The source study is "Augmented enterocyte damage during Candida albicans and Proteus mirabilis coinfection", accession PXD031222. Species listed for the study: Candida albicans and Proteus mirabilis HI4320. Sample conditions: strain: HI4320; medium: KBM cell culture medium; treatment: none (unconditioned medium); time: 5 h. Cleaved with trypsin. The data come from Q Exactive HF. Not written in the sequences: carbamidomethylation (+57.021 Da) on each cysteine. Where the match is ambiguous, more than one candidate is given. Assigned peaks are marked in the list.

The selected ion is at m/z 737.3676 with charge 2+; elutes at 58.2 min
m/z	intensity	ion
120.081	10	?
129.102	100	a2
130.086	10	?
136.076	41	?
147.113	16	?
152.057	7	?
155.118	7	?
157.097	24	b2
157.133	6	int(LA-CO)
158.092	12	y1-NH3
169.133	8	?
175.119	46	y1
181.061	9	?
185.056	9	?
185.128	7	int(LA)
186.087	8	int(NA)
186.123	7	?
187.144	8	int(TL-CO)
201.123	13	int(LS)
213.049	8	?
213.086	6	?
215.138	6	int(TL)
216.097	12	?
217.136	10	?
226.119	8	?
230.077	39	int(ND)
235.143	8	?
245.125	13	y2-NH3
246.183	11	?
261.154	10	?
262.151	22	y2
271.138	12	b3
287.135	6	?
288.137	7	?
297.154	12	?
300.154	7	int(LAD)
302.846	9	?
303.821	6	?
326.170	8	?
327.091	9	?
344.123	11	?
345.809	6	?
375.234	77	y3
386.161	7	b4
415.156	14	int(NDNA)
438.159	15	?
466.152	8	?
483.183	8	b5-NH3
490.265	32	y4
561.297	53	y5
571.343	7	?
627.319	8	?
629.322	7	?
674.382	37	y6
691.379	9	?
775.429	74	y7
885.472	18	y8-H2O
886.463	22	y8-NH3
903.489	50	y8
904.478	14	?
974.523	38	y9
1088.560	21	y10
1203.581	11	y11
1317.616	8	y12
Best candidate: GVNDNAQTLADLSR
Match confidence: very high
Next best: -
Formula: C59H100N20O24; Error: -0.9 ppm; Intensity explained: 70%; Backbone bonds with an ion: 12 of 13; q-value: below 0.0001; From protein: L-lysine 2,3-aminomutase (PMI2531, B4EXD0); Protein positions: 259-272; Taxon: Proteus mirabilis; Precursor neutral mass: 1472.721 Da; Order taken from the database: G1-V2